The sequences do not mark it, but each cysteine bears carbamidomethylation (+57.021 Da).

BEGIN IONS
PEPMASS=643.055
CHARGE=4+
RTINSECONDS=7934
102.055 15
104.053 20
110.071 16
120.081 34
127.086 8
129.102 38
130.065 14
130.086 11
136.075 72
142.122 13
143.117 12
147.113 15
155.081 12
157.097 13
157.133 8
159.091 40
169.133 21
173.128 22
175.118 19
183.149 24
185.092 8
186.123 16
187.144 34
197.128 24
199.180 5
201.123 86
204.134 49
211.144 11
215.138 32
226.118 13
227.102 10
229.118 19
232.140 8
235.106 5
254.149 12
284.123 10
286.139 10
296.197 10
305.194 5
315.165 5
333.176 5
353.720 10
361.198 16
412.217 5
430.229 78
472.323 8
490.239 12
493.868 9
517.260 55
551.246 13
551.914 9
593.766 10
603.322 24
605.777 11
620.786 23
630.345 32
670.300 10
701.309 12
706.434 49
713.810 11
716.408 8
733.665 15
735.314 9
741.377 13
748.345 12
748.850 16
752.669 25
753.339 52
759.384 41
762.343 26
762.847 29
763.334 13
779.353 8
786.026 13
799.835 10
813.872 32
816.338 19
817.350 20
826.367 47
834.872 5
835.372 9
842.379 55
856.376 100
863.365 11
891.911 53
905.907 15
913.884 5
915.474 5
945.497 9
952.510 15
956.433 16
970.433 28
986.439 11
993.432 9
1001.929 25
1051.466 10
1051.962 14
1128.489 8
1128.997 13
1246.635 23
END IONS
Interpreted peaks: nothing assigned
Candidate: no reliable match

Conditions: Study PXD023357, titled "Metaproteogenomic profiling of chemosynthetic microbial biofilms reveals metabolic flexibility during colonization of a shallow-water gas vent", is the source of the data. Experimental condition: organism: microbial mat metagenome (Epsilon- and Gammaproteobacteria); material: filamentous microbial biofilm; setting: shallow-water marine gas vent, about 3 m depth; extract: total protein, Laemmli buffer and urea, in-gel trypsin digest; method: label-free nanoLC-MS/MS, C18, Q Exactive HF, data-dependent acquisition. The enzyme used for digestion was trypsin.